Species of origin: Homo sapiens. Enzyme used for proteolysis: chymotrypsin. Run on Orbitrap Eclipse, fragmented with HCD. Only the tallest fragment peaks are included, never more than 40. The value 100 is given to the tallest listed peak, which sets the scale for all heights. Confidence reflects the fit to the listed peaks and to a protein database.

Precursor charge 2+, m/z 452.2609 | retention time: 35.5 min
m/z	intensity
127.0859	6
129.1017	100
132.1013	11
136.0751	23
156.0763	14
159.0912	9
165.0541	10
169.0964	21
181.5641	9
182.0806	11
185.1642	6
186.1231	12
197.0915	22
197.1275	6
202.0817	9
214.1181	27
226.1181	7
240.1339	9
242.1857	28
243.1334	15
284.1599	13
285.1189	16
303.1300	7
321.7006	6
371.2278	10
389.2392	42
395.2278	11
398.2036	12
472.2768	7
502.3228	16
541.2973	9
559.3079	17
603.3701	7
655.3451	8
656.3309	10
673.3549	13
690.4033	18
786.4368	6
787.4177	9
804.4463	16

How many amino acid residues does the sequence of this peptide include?
8 residues in total.

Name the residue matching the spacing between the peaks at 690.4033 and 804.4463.
The difference is 114.0430, which corresponds to asparagine (N), residue mass 114.0429.

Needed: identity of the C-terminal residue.
That is leucine or isoleucine (L/I).

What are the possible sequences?
1. VNSTLKEL, almost certain, 99%

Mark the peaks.
y3 (389.2392), b2 (214.1181), b2-NH3 (197.0915), y6 (690.4033), y4 (502.3228), y7 (804.4463), int. NST-H2O (285.1189), y2-H2O (243.1334), a2 (186.1231), y1 (132.1013), y3-H2O (371.2278), y7-NH3 (787.4177), y5 (603.3701), int. TLKE (472.2768), int. NST (303.1300), y7-H2O (786.4368)

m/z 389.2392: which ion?
Peak m/z 389.2392 -> y3: the last 3 residues (KEL), charge 1+.